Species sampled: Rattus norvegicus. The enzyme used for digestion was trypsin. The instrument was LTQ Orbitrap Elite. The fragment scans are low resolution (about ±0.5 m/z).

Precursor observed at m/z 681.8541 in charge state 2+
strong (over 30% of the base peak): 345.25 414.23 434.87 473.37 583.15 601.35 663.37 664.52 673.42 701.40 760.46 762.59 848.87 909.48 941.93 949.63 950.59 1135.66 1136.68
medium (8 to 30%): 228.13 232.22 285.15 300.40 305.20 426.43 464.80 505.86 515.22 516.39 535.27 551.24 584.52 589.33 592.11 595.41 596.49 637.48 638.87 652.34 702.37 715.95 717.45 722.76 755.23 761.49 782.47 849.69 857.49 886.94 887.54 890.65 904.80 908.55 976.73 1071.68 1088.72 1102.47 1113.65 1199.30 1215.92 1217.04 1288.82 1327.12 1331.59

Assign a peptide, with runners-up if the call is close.
NLGETFDLQLGR
Assignment confidence: confident

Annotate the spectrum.
b2 = 228.13, y2 = 232.22, b3 = 285.15, y3 = 345.25, b4 = 414.23, y4 = 473.37, b5 = 515.22, y6 = 701.40, y6 isotope = 702.37, b8 = 890.65, y8 = 949.63, y8 isotope = 950.59, b10-H2O = 1113.65, y10 = 1135.66, y10 isotope = 1136.68

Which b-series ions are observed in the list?
b2, b3, b4, b5 and b8.

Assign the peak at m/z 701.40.
At m/z 701.40 the ion is y6, which denotes the last 6 residues (DLQLGR), charge 1+.

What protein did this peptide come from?
Caprin family member 2 (Caprin2, A0ABK0M449), residues 1017 to 1028 (other genes whose proteins hold it: 1).

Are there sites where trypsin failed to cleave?
No missed sites.